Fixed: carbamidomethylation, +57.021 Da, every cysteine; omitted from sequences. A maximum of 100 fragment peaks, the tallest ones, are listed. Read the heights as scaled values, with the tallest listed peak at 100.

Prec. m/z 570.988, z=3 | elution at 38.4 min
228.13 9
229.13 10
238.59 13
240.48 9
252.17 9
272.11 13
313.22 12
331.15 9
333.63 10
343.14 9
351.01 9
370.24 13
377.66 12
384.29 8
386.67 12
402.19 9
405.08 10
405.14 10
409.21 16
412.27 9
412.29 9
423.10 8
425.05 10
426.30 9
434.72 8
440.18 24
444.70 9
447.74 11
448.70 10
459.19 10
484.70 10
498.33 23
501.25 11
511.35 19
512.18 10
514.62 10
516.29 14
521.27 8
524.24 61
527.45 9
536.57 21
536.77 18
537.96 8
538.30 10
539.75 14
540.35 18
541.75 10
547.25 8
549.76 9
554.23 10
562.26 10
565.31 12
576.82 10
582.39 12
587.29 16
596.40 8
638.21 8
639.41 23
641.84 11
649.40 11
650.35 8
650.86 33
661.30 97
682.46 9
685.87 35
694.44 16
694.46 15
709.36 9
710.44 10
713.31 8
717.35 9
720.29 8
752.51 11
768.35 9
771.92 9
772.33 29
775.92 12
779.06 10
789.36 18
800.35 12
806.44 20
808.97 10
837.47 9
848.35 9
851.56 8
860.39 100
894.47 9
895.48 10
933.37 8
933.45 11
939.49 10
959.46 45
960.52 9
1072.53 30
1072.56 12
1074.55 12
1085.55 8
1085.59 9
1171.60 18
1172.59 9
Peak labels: 228.13 (b3), 313.22 (IAK internal), 331.15 (y5^2), 370.24 (GIAK internal), 386.67 (y6-17^2), 409.21 (y3), 412.29 (IAKV internal), 524.24 (y4), 536.77 (y9^2), 537.96 (y15^3), 538.30 (y15^3 M+1), 540.35 (b6), 565.31 (p-17^3), 639.41 (b7), 641.84 (y11-17^2), 650.35 (y11^2), 661.30 (y5), 685.87 (y12^2), 752.51 (b8), 772.33 (y6-17), 789.36 (y6), 806.44 (y15^2), 851.56 (b9), 860.39 (y7), 959.46 (y8), 1072.56 (y9), 1171.60 (y10)
Proposed sequence: VAGIAKVLVAQHDAYR
Certainty: confident, 99%
Mods: none
Share of listed intensity explained: 44%
Bonds covered: 12 of 15
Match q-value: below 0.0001
Order not shown by the fragments: A2-G3, A14-R16

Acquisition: Proteolysis was carried out with trypsin. Spectrometer: timsTOF Pro.